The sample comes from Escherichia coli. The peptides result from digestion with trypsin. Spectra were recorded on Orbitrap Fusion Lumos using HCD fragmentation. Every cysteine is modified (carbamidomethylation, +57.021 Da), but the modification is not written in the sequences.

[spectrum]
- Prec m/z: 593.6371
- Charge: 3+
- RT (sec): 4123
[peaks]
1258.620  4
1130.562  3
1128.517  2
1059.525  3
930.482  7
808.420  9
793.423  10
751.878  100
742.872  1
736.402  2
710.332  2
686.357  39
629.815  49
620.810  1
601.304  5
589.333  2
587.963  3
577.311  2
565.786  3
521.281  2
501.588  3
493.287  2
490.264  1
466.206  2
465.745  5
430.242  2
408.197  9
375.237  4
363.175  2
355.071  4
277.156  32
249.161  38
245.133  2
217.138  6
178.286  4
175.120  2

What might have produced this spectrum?
YLMIGAAEHGFVDTVR (near certain)

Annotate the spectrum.
175.120 [y1], 217.138 [int(LM-CO)], 245.133 [int(LM)], 249.161 [a2], 277.156 [b2], 375.237 [y3], 408.197 [b3], 465.745 [y8++], 490.264 [y4], 493.287 [a4], 501.588 [y14+++], 521.281 [b4], 565.786 [y10++], 587.963 [precursor-NH3+++], 589.333 [y5], 601.304 [y11++], 620.810 [y12-H2O++], 629.815 [y12++], 686.357 [y13++], 736.402 [y6], 742.872 [y14-H2O++], 751.878 [y14++], 793.423 [y7], 808.420 [y15++], 930.482 [y8], 1059.525 [y9], 1130.562 [y10], 1258.620 [y12]